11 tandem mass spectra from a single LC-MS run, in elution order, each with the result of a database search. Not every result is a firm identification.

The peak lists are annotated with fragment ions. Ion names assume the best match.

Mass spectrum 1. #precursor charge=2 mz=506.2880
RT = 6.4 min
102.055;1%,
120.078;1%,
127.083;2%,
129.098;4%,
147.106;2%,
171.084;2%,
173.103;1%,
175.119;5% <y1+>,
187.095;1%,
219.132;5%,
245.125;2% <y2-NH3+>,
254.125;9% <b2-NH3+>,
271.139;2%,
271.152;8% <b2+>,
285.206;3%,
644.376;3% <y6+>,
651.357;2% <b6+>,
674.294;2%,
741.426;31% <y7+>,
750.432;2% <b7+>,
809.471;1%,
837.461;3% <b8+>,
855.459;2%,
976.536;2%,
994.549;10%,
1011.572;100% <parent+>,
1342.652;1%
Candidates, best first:
* NRPPVSVSR (confidence 99%)
Modified residues: none
Formula: C42H74N16O13
Mass error: -0.7 ppm
Bond coverage: 5 of 8
Observed mass: 1010.561 Da
Order taken from the database: N1-R2, P4-S6

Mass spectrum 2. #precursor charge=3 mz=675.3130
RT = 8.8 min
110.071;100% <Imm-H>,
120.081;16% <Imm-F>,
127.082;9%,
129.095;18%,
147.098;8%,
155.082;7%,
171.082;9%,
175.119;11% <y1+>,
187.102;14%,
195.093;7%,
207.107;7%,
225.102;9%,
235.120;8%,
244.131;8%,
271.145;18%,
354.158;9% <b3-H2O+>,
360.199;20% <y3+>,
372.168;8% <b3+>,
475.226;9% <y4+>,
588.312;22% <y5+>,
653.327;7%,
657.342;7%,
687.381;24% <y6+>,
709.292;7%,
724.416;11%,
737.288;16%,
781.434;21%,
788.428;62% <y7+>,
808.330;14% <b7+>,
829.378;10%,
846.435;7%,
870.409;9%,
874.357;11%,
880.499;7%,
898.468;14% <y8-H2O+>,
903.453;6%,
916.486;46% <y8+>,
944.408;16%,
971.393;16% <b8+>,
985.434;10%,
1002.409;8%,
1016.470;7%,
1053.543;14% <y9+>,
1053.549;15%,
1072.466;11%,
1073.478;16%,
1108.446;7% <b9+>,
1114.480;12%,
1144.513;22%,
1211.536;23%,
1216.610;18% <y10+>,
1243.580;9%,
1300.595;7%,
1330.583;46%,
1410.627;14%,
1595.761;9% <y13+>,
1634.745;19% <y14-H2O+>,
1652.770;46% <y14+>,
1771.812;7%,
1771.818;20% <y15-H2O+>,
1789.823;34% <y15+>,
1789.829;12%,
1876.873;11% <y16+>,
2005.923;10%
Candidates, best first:
* FSHGSYEYHQTVLDNAR (confidence 99%)
Modified residues: none
Formula: C89H126N26O29
Mass error: -0.6 ppm
Bond coverage: 13 of 16
Observed mass: 2022.917 Da
Order taken from the database: S5-E7, N15-A16

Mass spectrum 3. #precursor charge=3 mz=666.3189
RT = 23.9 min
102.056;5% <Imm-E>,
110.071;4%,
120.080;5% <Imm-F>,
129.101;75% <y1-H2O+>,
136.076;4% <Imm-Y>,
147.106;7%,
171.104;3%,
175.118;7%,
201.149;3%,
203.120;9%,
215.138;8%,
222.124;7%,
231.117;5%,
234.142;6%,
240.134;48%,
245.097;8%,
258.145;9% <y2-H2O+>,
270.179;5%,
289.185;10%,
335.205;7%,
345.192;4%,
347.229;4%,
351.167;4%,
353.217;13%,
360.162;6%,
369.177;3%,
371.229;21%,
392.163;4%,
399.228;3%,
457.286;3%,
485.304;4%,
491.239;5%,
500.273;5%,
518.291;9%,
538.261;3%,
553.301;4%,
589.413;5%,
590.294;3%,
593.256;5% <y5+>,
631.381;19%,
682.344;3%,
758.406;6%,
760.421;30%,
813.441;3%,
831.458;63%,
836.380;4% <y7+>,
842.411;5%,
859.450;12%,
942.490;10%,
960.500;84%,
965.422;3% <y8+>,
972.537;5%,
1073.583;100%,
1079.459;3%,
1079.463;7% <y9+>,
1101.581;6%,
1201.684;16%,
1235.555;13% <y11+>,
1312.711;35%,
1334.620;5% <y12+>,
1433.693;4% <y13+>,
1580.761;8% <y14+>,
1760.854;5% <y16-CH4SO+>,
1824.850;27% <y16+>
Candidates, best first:
* TAPM[Oxidation]FVVGVNEDKYN[Ammonia-loss]GEK (confidence 30%)
* TAP[Oxidation]MFVVGVNEDKYN[Ammonia-loss]GEK (confidence 10%)
The doubt is over which residue is modified.
Observed mass: 1995.935 Da

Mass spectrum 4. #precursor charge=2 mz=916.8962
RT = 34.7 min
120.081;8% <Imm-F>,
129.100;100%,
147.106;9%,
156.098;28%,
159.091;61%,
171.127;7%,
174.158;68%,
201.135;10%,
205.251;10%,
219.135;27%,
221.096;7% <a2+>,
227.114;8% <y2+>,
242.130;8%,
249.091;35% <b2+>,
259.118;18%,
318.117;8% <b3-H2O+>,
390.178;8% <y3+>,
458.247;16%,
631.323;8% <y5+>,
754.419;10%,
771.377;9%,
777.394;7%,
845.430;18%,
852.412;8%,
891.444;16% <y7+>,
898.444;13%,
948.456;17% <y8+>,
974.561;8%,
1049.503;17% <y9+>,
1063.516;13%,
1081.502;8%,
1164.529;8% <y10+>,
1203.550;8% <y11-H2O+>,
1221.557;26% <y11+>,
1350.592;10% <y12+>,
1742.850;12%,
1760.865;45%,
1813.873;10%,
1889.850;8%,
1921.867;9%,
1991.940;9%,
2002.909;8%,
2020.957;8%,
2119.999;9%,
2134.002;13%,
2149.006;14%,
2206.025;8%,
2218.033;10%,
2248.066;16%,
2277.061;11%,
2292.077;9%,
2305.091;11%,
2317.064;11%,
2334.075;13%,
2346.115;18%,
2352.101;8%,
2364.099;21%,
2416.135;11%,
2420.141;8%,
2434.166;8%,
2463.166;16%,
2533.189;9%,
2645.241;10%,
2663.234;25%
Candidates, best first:
* M[Oxidation]TSFEGDTGPYLQYAH (confidence 99%)
Modified residues: oxidation on M1
Formula: C81H113N19O28S
Mass error: +3.0 ppm
Bond coverage: 10 of 15
Observed mass: 1831.778 Da
Order taken from the database: M1-T2, S3-F4, P10-Y11, L12-Q13, A15-H16

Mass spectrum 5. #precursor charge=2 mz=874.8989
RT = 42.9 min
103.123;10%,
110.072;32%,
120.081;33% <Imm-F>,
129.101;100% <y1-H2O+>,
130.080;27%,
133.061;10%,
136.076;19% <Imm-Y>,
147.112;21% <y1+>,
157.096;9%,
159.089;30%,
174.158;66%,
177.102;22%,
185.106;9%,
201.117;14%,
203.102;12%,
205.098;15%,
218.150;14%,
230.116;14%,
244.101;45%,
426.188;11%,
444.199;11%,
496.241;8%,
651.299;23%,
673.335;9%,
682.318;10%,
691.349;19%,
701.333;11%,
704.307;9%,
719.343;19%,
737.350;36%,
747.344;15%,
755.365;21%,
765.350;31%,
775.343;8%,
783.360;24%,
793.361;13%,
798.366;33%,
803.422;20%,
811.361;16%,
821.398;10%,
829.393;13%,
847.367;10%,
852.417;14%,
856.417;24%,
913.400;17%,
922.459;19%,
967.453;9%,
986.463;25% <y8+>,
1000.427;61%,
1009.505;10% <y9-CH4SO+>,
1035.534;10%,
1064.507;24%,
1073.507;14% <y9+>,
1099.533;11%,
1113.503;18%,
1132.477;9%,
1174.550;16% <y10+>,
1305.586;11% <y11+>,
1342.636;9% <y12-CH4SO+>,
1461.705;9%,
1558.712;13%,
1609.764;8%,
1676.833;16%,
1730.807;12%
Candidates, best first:
* DQVTMTSPFM[Oxidation]DAYVK (confidence 65%)
* DQVTMTSP[Oxidation]FMDAYVK (confidence 10%)
The doubt is over which residue is modified.
Observed mass: 1747.783 Da

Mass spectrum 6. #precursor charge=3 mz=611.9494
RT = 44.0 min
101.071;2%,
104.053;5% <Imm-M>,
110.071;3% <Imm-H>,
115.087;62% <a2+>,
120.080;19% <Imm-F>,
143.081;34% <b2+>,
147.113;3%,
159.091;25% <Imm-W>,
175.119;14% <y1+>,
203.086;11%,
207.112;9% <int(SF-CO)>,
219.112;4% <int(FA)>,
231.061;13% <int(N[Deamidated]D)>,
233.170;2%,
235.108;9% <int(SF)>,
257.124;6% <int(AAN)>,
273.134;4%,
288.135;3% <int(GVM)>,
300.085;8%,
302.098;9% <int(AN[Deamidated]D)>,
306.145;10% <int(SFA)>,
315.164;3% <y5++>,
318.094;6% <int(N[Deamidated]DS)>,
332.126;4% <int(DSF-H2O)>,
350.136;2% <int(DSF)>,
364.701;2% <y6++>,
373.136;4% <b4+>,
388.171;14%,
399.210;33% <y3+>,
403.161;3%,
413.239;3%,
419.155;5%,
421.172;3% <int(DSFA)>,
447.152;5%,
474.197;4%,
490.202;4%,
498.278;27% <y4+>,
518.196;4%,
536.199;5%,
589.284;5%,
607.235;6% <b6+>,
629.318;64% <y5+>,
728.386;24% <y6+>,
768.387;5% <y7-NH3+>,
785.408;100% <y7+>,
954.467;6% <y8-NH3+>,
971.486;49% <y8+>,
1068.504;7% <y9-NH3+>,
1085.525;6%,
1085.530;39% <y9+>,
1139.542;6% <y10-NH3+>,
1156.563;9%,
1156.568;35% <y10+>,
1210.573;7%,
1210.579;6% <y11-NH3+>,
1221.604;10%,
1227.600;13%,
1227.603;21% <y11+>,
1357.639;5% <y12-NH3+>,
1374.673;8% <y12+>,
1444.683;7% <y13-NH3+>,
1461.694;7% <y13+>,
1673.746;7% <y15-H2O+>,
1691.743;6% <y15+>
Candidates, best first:
* AAN[Deamidated]DSFAANWGVMVSHR (confidence 80%)
Observed mass: 1832.826 Da

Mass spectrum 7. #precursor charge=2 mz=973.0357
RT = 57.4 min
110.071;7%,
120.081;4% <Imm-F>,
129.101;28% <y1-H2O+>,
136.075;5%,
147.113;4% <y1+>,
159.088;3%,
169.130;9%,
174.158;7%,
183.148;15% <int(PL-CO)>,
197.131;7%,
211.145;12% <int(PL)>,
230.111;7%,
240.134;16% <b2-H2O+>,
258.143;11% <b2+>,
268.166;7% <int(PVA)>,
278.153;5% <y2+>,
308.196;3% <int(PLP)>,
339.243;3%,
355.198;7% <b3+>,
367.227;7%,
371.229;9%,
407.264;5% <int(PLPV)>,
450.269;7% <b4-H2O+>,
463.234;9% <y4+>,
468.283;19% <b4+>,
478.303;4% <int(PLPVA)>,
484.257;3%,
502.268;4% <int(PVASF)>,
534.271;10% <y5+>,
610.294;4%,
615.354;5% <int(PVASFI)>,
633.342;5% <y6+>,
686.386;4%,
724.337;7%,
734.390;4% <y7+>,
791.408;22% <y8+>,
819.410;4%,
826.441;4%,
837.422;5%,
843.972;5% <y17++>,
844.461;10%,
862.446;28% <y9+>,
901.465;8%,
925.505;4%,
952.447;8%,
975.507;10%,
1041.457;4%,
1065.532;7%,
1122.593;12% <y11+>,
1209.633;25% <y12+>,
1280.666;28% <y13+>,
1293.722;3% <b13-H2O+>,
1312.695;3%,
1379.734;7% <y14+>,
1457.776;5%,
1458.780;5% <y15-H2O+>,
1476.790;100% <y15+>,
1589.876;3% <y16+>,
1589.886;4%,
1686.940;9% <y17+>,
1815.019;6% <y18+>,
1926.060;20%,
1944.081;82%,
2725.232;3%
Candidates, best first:
* EKPLPVASFIAGTVAGQMK picked at isotope +1 (confidence 99%)
Modified residues: none
Formula: C88H146N22O25S
Bond coverage: 16 of 18
Observed mass: 1944.057 Da (M+1 peak)
Order taken from the database: F9-I10, G16-Q17

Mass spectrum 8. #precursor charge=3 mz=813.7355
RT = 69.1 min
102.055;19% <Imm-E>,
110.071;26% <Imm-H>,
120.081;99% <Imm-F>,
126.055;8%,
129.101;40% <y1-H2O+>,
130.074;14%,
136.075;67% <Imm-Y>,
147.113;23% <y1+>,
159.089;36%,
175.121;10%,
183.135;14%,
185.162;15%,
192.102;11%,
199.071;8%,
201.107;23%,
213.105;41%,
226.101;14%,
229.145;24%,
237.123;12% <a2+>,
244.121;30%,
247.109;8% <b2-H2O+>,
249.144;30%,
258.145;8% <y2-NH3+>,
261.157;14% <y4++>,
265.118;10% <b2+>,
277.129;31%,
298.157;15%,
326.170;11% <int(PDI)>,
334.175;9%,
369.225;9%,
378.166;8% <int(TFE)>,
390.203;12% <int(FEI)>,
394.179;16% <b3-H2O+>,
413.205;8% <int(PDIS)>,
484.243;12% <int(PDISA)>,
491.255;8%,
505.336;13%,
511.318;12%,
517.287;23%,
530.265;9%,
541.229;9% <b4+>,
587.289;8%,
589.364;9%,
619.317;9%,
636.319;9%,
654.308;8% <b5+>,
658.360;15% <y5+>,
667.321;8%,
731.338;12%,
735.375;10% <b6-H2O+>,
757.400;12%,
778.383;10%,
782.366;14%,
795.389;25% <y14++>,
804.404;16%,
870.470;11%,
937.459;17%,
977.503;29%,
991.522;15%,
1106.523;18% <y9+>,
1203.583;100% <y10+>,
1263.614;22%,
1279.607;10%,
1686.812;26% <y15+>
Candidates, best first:
* YTFEIVPDISAPN[Deamidated]AFDHVFQK (confidence 90%)
Modified residues: deamidation on N13
Formula: C115H163N25O34
Mass error: +2.1 ppm
Bond coverage: 10 of 20
Observed mass: 2438.185 Da
Order taken from the database: Y1-T2, F3-E4, D8-A11, N13-D16, V18-Q20

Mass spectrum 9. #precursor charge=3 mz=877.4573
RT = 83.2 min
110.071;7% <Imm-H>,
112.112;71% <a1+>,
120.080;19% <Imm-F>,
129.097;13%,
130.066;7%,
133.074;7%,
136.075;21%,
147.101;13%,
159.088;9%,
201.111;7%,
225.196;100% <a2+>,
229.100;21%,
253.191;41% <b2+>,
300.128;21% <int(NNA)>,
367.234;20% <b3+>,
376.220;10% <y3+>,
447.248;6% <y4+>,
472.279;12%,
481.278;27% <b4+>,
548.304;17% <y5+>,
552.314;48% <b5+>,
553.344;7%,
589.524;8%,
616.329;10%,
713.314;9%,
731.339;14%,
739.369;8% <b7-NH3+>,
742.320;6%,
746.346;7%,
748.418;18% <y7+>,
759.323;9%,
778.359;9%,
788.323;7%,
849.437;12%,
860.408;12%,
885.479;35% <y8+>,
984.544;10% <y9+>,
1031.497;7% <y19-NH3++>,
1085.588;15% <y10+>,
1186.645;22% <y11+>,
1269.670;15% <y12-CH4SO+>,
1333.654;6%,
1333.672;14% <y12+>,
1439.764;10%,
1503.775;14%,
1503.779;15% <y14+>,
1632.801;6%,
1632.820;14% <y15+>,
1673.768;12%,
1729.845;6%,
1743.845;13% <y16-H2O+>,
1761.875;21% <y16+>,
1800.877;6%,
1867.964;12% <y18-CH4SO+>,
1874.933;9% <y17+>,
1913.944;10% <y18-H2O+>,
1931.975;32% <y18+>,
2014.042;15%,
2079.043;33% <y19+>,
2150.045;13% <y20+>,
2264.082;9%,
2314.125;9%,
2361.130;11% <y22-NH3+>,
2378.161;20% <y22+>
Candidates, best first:
* [Delta:H(2)C(2)]-IINNAFGIEEGLM[Oxidation]TTVHSITATQK (confidence 90%)
Modified residues: an acetaldehyde adduct on the N-terminus and oxidation on M13
Mass error: +3.0 ppm
Bond coverage: 18 of 23
Observed mass: 2629.350 Da
Order taken from the database: I1-I2, G11-L12, S18-I19, T22-K24

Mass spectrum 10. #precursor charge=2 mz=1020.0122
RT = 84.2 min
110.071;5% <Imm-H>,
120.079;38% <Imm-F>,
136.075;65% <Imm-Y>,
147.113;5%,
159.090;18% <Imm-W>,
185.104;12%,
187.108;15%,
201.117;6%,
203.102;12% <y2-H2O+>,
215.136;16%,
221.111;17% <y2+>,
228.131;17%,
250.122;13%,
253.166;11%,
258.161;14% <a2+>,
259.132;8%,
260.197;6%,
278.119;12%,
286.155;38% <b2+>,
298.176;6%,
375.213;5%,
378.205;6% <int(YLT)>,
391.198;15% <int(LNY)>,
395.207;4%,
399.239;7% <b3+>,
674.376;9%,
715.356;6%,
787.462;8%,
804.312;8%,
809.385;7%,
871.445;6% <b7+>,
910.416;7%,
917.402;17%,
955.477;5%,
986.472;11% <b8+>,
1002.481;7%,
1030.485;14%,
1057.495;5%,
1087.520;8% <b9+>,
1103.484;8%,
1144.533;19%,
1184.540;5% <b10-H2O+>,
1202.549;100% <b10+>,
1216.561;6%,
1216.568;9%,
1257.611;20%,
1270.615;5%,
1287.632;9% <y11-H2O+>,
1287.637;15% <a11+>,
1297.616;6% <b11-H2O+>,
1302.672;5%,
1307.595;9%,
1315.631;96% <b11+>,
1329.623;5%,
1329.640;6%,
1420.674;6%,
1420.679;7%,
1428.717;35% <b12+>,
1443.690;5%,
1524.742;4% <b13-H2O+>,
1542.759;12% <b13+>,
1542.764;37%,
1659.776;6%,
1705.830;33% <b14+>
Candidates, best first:
* VWLSFTHDTDILNYLTT (confidence 99%)
Modified residues: none
Formula: C95H139N21O29
Mass error: +2.5 ppm
Bond coverage: 11 of 16
Observed mass: 2038.010 Da
Order taken from the database: V1-W2, S4-H7

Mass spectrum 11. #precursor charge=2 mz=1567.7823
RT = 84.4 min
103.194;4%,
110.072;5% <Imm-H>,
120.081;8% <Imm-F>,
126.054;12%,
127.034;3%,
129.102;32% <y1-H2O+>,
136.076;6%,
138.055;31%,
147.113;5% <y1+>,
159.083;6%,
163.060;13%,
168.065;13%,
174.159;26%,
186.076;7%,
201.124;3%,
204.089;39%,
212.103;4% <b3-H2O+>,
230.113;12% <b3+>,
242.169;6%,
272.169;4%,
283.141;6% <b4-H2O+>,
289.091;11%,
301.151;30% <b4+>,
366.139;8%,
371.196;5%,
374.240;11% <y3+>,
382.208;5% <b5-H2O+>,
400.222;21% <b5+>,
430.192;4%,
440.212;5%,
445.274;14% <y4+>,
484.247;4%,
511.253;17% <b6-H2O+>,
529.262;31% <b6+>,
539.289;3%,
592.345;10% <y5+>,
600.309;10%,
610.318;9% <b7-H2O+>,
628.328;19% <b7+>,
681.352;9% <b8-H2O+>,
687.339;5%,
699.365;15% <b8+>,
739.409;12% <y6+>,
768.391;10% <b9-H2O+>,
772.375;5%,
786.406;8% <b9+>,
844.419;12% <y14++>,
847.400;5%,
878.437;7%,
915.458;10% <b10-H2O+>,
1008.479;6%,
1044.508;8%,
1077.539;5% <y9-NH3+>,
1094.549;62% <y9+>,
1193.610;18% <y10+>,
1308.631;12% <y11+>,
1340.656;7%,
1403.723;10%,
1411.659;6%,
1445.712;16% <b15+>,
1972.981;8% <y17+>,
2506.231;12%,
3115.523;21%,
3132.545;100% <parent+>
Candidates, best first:
* SAAAVEVASFLNGN[Deamidated]IIEHDVPEEFFANLK picked at isotope +2 (confidence 45%)
* SAAAVEVASFLN[Deamidated]GNIIEHDVPEEFFANLK picked at isotope +2 (confidence 40%)
Observed mass: 3133.550 Da (M+2 peak)

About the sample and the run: The protease here was trypsin.